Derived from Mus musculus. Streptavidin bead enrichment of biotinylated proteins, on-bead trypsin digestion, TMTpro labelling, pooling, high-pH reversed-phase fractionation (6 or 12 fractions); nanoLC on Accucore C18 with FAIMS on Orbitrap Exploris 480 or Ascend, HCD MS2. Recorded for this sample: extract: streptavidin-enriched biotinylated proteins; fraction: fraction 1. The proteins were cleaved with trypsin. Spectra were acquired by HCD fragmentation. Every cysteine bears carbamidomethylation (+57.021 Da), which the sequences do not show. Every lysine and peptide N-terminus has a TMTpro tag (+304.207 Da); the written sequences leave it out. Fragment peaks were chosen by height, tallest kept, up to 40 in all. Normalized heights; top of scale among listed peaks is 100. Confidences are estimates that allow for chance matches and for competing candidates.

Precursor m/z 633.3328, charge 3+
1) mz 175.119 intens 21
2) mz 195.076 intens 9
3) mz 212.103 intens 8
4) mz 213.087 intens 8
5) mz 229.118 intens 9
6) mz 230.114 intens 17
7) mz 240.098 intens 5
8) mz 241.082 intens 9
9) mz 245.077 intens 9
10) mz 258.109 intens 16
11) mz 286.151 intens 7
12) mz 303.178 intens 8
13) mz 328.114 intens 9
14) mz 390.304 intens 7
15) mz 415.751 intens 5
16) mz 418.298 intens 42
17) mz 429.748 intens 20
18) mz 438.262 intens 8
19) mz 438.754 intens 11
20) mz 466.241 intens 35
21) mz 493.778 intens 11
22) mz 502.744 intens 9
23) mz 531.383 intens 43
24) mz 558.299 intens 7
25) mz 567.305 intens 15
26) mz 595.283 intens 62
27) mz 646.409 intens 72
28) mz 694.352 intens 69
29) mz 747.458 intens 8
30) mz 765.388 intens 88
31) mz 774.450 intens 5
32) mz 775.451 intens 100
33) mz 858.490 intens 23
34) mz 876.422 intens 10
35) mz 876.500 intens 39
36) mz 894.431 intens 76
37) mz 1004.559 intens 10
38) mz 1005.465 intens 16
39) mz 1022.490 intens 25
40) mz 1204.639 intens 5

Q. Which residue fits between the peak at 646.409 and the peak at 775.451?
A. Observed 129.042, residue mass 129.043, matched to glutamate (E).

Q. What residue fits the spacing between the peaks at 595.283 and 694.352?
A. With a residue mass of 99.068, valine (V) matches the gap of 99.069.

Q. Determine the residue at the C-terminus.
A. Residue: arginine (R).

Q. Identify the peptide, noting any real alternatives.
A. ILDETQEAVEYQR
Certainty: confident, 99%

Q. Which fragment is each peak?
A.
175.12 y1
303.18 y2
466.24 y3
595.28 y4
694.35 y5
765.39 y6
894.43 y7
1022.49 y8
418.30 b1
531.38 b2
646.41 b3
775.45 b4
876.50 b5
1004.56 b6
1204.64 b8
286.15 y2-NH3
876.42 y7-H2O
1005.47 y8-NH3
502.74 y8-H2O++
858.49 b5-H2O
390.30 a1
747.46 a4
212.10 TQ-H2O internal
229.12 LD internal
230.11 TQ internal
240.10 QE-H2O internal
245.08 DE internal
258.11 QE internal

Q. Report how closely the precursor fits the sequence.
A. The calculated m/z equals 633.3324; accordingly, the error equals +0.6 ppm.

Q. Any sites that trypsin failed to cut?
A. Zero missed sites.

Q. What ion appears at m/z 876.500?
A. m/z: 876.500 | Ion: b5 | Description: the first 5 residues (ILDET), charge 1+